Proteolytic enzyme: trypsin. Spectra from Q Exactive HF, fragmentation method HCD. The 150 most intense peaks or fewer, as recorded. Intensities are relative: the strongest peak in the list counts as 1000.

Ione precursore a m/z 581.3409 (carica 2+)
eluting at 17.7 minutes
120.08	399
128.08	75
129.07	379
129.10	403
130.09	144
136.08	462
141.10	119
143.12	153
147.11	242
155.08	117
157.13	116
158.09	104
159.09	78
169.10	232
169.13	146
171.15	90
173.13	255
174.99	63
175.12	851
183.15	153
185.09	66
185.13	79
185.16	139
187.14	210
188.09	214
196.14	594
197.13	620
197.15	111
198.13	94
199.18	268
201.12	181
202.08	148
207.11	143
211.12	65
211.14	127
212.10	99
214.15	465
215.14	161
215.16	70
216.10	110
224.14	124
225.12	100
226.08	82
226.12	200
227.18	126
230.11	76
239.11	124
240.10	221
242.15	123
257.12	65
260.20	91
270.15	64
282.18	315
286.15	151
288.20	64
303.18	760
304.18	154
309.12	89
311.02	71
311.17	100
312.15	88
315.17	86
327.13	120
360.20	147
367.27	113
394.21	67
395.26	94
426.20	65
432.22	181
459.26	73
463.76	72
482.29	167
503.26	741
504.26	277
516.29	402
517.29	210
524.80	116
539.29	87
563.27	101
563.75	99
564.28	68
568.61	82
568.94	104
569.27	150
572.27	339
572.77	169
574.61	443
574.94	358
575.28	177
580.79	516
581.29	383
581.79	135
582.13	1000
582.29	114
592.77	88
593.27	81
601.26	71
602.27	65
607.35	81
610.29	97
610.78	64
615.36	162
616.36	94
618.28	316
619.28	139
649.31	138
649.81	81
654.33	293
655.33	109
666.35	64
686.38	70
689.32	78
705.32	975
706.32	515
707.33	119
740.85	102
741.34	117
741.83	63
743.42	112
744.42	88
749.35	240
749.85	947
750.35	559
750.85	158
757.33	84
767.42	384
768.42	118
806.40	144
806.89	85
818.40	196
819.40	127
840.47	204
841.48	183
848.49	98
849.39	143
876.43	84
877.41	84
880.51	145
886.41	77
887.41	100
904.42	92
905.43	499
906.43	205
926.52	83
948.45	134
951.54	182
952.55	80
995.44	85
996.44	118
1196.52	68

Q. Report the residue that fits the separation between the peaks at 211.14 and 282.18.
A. For a gap of 71.04, the match is alanine (A), with residue mass 71.04.

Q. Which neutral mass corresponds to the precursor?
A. First m/z − 1.00728, then × 2: 1160.667 Da.

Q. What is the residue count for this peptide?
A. It has 11 residues.

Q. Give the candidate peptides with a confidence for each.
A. LPAIIGDGHLR
How sure: near certain, 99%

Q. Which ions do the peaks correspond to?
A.
175.12 y1
288.20 y2
482.29 y4
654.33 y6
767.42 y7
880.51 y8
951.54 y9
524.80 y10^2
211.14 b2
282.18 b3
395.26 b4
158.09 y1-NH3
516.29 y10-NH3^2
183.15 a2
367.27 a4
655.33 y6 13C
768.42 y7 13C
952.55 y9 13C

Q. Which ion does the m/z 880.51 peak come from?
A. m/z 880.51, ion y8, the last 8 residues (IIGDGHLR), charge 1+.

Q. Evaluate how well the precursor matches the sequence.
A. The calculated m/z equals 581.3406; accordingly, the error equals +0.6 ppm.

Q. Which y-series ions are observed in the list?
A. y1, y2, y4, y6, y7, y8, y9 and y10.

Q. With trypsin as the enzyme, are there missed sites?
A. It has none.